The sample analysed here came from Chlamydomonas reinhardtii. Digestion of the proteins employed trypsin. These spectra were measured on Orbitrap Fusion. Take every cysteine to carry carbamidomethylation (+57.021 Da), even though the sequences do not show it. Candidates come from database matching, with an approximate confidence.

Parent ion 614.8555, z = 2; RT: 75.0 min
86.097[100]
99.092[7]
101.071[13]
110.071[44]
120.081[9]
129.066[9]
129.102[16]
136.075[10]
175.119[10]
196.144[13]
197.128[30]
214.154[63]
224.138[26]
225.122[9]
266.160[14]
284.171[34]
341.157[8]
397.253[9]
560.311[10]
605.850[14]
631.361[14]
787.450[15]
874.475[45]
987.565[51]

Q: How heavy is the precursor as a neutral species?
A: 1227.696 Da, from (m/z − 1.00728) × 2.

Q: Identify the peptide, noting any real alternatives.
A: QILSGVAYLHK
Probability: 99%

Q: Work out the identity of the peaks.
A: 284.171: y_2, 397.253: y_3, 560.311: y_4, 631.361: y_5, 787.450: y_7, 874.475: y_8, 987.565: y_9, 129.102: y_1-H2O, 266.160: y_2-H2O, 224.138: b_2-H2O, 225.122: b_2-NH3, 101.071: a_1, 214.154: a_2, 605.850: p-H2O²⁺, 86.097: imm L/I, 110.071: imm H, 136.075: imm Y